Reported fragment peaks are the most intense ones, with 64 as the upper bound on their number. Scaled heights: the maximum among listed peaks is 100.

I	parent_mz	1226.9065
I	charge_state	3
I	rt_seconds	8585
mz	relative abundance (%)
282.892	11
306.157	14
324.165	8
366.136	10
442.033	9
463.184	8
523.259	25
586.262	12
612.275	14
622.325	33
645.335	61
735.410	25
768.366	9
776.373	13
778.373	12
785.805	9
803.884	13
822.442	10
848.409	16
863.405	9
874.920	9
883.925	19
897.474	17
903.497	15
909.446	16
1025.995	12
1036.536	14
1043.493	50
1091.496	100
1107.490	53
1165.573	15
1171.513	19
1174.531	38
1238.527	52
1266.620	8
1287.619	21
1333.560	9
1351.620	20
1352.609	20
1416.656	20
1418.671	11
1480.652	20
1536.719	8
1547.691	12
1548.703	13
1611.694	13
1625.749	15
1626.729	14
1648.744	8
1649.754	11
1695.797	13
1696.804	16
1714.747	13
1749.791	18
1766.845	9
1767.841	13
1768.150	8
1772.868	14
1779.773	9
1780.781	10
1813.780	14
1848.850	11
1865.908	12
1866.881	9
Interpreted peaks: y2 = 306.157, y5 = 645.335, y6 = 776.373, y7 = 863.405, y9 = 1107.490, y10 = 1238.527, y11 = 1351.620, y12 = 1480.652, y13 = 1611.694, y15 = 1813.780, b3 = 324.165, b5 = 523.259, b6 = 622.325, b7 = 735.410, b8 = 822.442, b10 = 1036.536, b11 = 1165.573, b12 = 1266.620, b17 = 1695.797, b17++ = 848.409, b18 = 1766.845, b18++ = 883.925, b19 = 1865.908, y9-CH4SO = 1043.493, y10-CH4SO = 1174.531, y11-CH4SO = 1287.619, y12-CH4SO = 1416.656, y13-CH4SO = 1547.691, y14-CH4SO = 1648.744, y15-CH4SO = 1749.791, y16-CH4SO = 1848.850, b9-H2O = 903.497, b15-NH3 = 1536.719, b15-H2O++ = 768.366, b16-H2O++ = 803.884, b18-H2O++ = 874.920, b21-NH3++ = 1025.995, internal TTME = 463.184, y13-CH4SO isotope = 1548.703, y14-CH4SO isotope = 1649.754, b17 isotope = 1696.804, b18 isotope = 1767.841
Shortlist:
#1 VSHQAVLSVDETGTEAAAVTTMEIMPM(+15.99)SMPEIMR, probability 0.60
#2 VSHQAVLSVDETGTEAAAVTTMEIM(+15.99)PMSMPEIMR, probability 0.35
Too few site-determining ions to place the modification firmly.
Measured neutral mass: 3677.698 Da

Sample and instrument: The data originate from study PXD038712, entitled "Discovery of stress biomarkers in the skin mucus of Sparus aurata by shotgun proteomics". Material from Sparus aurata was analysed. Conditions of this sample: material: skin mucus; treatment: hypoxia. The digest was prepared with trypsin. Acquired on Q Exactive.